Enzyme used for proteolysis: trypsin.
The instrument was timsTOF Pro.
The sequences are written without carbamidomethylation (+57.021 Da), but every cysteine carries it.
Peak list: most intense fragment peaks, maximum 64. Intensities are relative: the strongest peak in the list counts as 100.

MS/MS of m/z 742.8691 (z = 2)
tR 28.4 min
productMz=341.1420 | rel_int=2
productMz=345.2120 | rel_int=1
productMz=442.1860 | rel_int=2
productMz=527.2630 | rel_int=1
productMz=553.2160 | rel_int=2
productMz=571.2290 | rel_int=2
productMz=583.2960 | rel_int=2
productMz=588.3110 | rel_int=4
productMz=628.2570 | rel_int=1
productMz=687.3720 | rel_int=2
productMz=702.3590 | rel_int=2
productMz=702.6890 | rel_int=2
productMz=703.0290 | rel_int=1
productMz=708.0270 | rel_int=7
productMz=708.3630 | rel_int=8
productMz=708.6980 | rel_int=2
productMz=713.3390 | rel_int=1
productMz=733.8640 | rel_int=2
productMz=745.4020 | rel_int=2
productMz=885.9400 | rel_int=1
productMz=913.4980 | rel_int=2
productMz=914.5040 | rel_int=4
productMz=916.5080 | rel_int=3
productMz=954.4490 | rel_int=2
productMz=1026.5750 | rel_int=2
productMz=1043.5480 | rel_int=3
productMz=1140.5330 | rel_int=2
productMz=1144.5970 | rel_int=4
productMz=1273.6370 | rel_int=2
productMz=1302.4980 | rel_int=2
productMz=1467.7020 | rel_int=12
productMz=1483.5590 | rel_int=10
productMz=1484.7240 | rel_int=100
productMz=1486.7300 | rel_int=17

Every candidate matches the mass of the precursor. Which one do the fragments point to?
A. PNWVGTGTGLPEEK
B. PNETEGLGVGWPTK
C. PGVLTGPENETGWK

The answer is PNETEGLGVGWPTK, option B.

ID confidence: 99%
Peak assignments: 341.14 b3, 345.21 y3, 442.19 b4, 553.22 b5-H2O, 571.23 b5, 588.31 y5, 628.26 b6, 687.37 y6, 733.86 p-H2O 2+, 914.50 y9, 954.45 b10, 1043.55 y10, 1140.53 b11, 1144.60 y11, 1273.64 y12, 1484.72 p